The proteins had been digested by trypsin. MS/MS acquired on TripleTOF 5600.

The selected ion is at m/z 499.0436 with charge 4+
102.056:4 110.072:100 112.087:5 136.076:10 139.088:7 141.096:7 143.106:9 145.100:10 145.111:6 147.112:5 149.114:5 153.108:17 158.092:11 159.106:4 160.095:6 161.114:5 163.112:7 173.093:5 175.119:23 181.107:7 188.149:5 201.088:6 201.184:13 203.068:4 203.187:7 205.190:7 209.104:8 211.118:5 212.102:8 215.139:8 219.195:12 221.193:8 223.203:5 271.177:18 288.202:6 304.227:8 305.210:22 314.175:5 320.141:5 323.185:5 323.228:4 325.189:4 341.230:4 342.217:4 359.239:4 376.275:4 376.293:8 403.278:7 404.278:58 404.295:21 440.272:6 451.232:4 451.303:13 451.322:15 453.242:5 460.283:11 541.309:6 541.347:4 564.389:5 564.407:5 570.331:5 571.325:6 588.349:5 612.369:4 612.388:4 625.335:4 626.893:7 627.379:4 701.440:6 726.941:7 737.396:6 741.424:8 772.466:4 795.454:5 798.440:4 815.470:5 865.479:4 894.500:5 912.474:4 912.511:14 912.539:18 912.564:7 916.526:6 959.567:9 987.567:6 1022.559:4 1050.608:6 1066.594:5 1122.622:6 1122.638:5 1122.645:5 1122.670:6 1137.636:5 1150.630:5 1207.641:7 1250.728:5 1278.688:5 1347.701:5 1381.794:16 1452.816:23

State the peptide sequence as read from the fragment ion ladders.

For precursor m/z 499.0436 and charge 4+: neutral mass 1992.145 Da.

y ions, from the C-terminus, starting at water plus a proton (19.018):
y1 175.119: +156.101 = R
y2 288.202: +113.083 = L/I
y3 359.239: +71.037 = A
y4 460.283: +101.044 = T
y5 588.349: +128.066 = Q
y6 701.440: +113.091 = L/I
y7 815.470: +114.030 = N
y8 912.539: +97.069 = P
y? 1381.794: +469.255 = a stretch of undetermined residues
y? 1452.816: +71.022 = A
Delta (MH+ - last y): 540.34 = a gap (could be H + V, after taking off the terminal +304.21, in either order)

b series | from N-terminus | start H+ (1.007):
b1 404.278: +403.271 = V with the terminal +304.21
b2 541.347: +137.069 = H
b3 612.369: +71.022 = A
b4 741.424: +129.055 = E

Given the precursor mass, the b ion at 741.424 and the y ion at 912.539 break bonds that are 340.20 apart: a stretch of undetermined residues

Putting the steps together: (itraq8)-VHAE<gap 340.20>PNLQTALR. This is not a full sequence. Any L could be I.

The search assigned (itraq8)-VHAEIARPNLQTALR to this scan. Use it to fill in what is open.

- IAR: calculated 340.222, observed 340.20
Peptide mass: 1992.154 Da (calculated).

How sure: 99%
Ion assignments: immonium H (110.072), b1 (404.278), y1 (175.119), y13 (1452.816), intact tag (305.210), y8 (912.539), b2++ (271.177), y12 (1381.794), y4 (460.283), y1-NH3 (158.092), HA internal (209.104), a1 (376.293), PN internal (212.102), b4 (741.424), HA-CO internal (181.107), AE internal (201.088), y5-NH3 (571.325), y6 (701.440), y2 (288.202), y9-H2O (1050.608), TA internal (173.093), y10++ (570.331), PNLQ internal (453.242), immonium R-NH3 (112.087), y7 (815.470), y10-NH3 (1122.638), y5 (588.349), y14++ (795.454), y8-H2O (894.500), PNL internal (325.189), y3 (359.239), b2 (541.347), immonium E (102.056), y3-H2O (341.230), y3-NH3 (342.217), HAEI internal (451.232), y7-NH3 (798.440), b3 (612.369)